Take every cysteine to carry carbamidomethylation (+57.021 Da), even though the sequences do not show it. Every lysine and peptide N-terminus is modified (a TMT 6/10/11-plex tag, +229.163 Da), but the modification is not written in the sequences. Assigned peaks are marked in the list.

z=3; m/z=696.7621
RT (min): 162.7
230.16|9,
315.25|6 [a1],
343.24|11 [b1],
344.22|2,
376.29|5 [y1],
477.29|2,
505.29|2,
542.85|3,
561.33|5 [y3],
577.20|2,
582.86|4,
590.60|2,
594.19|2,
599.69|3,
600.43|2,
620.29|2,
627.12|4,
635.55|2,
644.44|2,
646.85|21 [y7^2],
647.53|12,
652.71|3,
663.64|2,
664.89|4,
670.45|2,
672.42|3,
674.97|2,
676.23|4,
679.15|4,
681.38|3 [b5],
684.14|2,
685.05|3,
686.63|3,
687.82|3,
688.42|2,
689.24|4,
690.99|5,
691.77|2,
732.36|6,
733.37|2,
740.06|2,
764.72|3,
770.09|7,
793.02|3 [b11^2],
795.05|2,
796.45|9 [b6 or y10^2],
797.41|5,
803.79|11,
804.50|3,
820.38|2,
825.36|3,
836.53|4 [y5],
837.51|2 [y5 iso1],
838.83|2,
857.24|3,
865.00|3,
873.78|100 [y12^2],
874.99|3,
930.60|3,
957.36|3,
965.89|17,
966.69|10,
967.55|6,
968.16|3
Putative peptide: IPGLADKVFQGQK
Posterior probability: 0.99
Modifications: only the fixed ones | Bonds covered: 7 of 12 | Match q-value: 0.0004 | Measured neutral mass: 2087.264 Da | Stretches of unproven order: P2-A5, K7-V8, F9-Q10

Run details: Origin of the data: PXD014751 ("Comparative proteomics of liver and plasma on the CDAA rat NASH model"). Taxon: Rattus norvegicus. The sample: strain: Han Wistar (RjHan:WI); time: 12 weeks on diet; diet: CDAA and CSAA animals mixed in one TMT plex. The digestion used trypsin. Which instrument and fragmentation? Orbitrap Fusion Lumos and CID. Fragment m/z values are accurate only to about 0.5.